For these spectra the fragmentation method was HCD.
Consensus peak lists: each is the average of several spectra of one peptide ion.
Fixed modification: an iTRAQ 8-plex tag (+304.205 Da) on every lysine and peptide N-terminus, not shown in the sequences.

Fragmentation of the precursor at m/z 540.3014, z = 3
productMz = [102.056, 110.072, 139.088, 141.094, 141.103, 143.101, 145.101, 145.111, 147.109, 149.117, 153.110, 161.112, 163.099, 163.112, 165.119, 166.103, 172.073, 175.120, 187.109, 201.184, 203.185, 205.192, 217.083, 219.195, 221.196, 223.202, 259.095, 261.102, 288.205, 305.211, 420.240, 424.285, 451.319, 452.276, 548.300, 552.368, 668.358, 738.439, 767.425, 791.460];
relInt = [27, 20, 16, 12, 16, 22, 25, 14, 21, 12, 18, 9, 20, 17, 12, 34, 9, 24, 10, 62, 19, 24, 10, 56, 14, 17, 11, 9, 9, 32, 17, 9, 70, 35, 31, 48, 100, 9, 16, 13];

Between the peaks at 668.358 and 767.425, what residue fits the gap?
Observed difference: 99.067. Matching residue: valine (V). Residue mass: 99.068.

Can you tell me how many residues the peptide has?
Length: 9 residues.

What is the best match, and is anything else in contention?
FTDVNGETK, probability 0.99

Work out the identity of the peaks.
451.319 y1, 552.368 y2, 738.439 y4, 668.358 b3, 767.425 b4, 424.285 a1, 102.056 immonium E, 305.211 tag ion